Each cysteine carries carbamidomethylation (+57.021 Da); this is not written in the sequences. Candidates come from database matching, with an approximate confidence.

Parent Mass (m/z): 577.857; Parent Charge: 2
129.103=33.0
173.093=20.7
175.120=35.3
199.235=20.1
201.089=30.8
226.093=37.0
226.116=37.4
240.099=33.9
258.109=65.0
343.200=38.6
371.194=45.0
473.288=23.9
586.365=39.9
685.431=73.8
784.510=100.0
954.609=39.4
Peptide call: (+26.02)-SSGIVVLAVGAR
Match probability: 75%
Measured neutral mass: 1153.699 Da
Assigned peaks:
mz,ion
173.09,a2
175.12,y1
201.09,b2
240.10,b3-H2O
258.11,b3
343.20,a4
371.19,b4
473.29,y5
586.37,y6
685.43,y7
784.51,y8
954.61,y10

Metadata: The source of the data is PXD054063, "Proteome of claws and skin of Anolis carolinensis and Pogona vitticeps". Organisms in this study: Anolis carolinensis and Pogona vitticeps. Recorded for this sample: material: back skin. Digested with trypsin. Acquisition details: instrument Orbitrap Exploris 480, fragmentation HCD.